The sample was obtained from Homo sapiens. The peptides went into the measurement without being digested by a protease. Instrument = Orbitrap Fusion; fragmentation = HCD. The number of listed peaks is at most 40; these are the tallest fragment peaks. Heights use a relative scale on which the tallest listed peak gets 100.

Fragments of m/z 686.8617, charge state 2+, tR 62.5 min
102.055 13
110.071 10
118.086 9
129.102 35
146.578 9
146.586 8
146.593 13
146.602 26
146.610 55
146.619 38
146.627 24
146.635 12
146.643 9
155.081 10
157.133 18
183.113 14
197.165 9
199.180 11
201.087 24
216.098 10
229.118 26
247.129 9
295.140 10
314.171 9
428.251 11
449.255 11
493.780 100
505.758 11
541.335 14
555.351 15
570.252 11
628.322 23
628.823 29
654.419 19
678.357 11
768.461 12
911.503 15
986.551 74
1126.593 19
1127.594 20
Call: KIAELMPGASGAEV - highly likely, 90%
Calculated mass: 1371.7068 Da; Bonds covered: 4 of 13; Protein: 26S proteasome regulatory subunit 8 (PSMC5, P62195); Protein positions: 346-359; Residues whose order the peaks leave open: K1-L5, M6-A9, S10-A12
Fragment assignments: b13++ iso1 = 628.823; y2-H2O = 229.118; b13++ = 628.322; b12 iso1 = 1127.594; b12 = 1126.593; b9 = 911.503; b5 = 555.351; Imm-E = 102.055; y2 = 247.129; y1 = 118.086